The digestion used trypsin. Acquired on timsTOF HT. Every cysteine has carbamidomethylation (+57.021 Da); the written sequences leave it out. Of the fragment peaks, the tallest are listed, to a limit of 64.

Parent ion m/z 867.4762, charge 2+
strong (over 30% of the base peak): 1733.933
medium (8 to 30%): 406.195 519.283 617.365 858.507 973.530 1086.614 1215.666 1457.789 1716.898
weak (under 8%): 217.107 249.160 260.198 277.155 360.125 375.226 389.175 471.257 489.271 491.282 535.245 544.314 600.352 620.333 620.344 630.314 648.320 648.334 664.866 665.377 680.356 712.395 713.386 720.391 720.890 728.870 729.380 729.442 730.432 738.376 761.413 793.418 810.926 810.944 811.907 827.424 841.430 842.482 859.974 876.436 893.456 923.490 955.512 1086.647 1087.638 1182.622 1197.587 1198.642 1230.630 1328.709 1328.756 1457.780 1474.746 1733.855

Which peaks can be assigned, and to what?
| m/z | ion |
|---|---|
| 249.160 | a2 |
| 260.198 | y2 |
| 277.155 | b2 |
| 375.226 | y3 |
| 406.195 | b3 |
| 471.257 | y4-H2O |
| 489.271 | y4 |
| 519.283 | b4 |
| 535.245 | internal YELE |
| 617.365 | y5 |
| 620.333 | a5 |
| 630.314 | b5-H2O |
| 648.320 | b5 |
| 664.866 | y11++ |
| 680.356 | b11++ |
| 720.391 | y12-H2O++ |
| 720.890 | y12-NH3++ |
| 728.870 | b12-H2O++ |
| 730.432 | y6 |
| 761.413 | b6 |
| 810.926 | y13++ |
| 858.507 | y7 |
| 876.436 | b7 |
| 955.512 | y8-H2O |
| 973.530 | y8 |
| 1086.614 | y9 |
| 1198.642 | y10-NH3 |
| 1215.666 | y10 |
| 1328.756 | y11 |
| 1457.789 | y12 |
| 1474.746 | b12 |
| 1733.933 | precursor |

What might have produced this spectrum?
LYELELDQIKNDLK
Certainty: 0.99

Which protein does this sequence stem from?
T9SS C-terminal target domain-containing protein (D1631_16415, A0A3M7TIM7), residues 49 to 62 (other genes whose proteins hold it: 1).

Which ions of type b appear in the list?
b2, b3, b4, b5, b6, b7, b11 and b12.

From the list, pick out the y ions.
y2, y3, y4, y5, y6, y7, y8, y9, y10, y11, y12 and y13.

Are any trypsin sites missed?
1 altogether: after K10.